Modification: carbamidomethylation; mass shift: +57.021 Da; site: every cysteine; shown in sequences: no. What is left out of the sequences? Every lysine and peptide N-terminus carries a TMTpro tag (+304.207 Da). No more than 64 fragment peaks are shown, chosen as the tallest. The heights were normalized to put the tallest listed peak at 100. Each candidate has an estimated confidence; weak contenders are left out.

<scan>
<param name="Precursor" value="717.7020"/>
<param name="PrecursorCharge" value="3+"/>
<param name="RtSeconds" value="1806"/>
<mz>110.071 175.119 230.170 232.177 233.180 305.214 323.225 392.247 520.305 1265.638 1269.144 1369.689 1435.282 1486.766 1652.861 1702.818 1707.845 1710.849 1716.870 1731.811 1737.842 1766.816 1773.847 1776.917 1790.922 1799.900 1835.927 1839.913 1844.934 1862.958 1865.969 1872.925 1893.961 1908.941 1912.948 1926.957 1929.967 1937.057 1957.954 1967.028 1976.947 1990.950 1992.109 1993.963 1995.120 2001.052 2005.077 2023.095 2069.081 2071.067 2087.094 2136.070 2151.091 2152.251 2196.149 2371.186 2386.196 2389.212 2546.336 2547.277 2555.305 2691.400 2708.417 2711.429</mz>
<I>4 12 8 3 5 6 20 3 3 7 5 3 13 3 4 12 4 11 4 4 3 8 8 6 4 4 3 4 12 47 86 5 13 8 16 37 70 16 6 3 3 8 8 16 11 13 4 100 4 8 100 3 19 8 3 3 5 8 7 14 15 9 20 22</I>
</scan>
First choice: SQM(ox)EEEKTEM(ox)IR
Probability correct: 90%
Alternative assignments: none close
Formula: C76[13C]14H153N19[15N]4O32S2 | Theoretical neutral mass: 2150.0845 Da | Explained intensity: 7% | Bond coverage: 5 of 11 | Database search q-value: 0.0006 | Neutral mass: 2150.084 Da | Stretches of unproven order: M3-K7, T8-E9, M10-I11
Explained peaks: y1 = 175.119, cleaved tag = 305.214, b1 = 392.247, b2 = 520.305, b7 = 1486.766, b9-CH4SO = 1652.861, b9 = 1716.870, b10-CH4SO = 1799.900, p = 2151.091

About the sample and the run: Material from Rattus norvegicus was analysed. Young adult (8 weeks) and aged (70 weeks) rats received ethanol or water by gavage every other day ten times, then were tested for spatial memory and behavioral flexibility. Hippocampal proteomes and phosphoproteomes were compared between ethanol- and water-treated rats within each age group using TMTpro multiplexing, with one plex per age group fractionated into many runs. Conditions of this sample: material: hippocampus; time: aged (70 weeks old at start); tmt mix: ethanol gavage and water gavage rats; fraction: 12. The proteins were cleaved with trypsin. MS used: Q Exactive HF.